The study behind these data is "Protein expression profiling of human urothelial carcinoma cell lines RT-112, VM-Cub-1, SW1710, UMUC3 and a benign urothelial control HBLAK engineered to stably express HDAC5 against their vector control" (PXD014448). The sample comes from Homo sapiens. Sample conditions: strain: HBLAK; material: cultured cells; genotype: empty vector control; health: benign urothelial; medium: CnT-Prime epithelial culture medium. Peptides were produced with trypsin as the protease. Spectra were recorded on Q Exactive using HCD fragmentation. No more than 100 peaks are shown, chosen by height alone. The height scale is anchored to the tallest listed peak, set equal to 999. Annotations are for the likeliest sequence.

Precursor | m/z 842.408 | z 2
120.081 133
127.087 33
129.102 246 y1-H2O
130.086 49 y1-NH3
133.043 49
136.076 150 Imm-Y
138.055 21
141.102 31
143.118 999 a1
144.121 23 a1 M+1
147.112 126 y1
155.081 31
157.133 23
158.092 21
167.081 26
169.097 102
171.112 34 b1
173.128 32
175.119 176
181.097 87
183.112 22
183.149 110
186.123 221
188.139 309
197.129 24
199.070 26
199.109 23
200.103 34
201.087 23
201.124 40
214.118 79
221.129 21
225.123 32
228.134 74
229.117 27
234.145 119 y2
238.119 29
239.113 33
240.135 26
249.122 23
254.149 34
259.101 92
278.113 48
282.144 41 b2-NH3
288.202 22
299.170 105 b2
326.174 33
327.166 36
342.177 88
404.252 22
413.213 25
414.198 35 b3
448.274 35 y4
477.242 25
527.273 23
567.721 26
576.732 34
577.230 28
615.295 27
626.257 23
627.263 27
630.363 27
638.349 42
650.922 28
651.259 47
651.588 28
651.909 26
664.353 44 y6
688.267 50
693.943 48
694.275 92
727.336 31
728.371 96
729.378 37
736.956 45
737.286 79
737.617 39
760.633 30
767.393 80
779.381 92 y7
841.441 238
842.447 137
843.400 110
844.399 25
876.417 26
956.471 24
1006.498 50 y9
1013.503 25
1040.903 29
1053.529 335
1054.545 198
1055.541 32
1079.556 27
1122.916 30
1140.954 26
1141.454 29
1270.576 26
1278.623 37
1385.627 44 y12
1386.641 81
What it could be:
- [+57.0215]-LQDTYNLDTDTISK, 90%
Modifications: carbamidomethylation on the N-terminus
Elemental formula: C71H114N18O29
Intensity explained: 31%
Bonds covered: 9 of 13
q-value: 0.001
Source protein: Prolyl 4-hydroxylase subunit alpha-1 (P4HA1, P13674)
Residues: 137-150
Neutral mass: 1682.801 Da
Order not fixed by the main ion series: T4-Y5, N6-L7, T9-D10, T11-I12